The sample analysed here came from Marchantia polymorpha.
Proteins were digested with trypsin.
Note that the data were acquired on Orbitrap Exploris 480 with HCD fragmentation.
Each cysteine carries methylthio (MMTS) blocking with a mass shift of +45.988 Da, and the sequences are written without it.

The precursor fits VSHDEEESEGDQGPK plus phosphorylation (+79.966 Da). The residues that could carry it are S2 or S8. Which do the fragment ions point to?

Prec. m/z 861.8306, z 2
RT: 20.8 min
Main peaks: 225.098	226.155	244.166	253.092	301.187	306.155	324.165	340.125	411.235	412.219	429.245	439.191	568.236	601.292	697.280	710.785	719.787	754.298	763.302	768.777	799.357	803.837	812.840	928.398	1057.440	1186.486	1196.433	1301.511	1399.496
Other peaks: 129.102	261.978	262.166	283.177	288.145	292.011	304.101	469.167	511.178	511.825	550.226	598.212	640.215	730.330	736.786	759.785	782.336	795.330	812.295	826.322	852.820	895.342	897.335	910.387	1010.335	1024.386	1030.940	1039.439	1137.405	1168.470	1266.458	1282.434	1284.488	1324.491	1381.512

When tested against b4+ at 439.191, b5+ at 568.236 and y13++ at 768.777, the placement at S8 holds and the placement at S2 does not. Modification site S8, peptide VSHDEEES(+79.97)EGDQGPK.

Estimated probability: 0.99
Annotated peaks:
  129.102 y1-H2O+
  225.098 SH internal
  226.155 y2-H2O+
  244.166 y2+
  253.092 HD internal
  283.177 y3-H2O+
  301.187 y3+
  306.155 b3-H2O+
  324.165 b3+
  340.125 SHD internal
  411.235 y4-H2O+
  412.219 y4-NH3+
  429.245 y4+
  439.191 b4+
  469.167 SHDE internal
  511.178 HDEE internal
  550.226 b5-H2O+
  568.236 b5+
  601.292 y6+
  697.280 b6+
  719.787 y13-H3PO4++
  730.330 y7+
  763.302 y14-H3PO4++
  768.777 y13++
  799.357 y8-H3PO4+
  812.295 y14++
  812.840 parent-H3PO4++
  826.322 b7+
  852.820 parent-H2O++
  895.342 b8-H3PO4+
  897.335 y8+
  928.398 y9-H3PO4+
  1024.386 b9-H3PO4+
  1057.440 y10-H3PO4+
  1137.405 y10-H2O+
  1186.486 y11-H3PO4+
  1196.433 b11-H3PO4+
  1266.458 y11-H2O+
  1301.511 y12-H3PO4+
  1324.491 b12-H3PO4+
  1381.512 b13-H3PO4+
  1399.496 y12+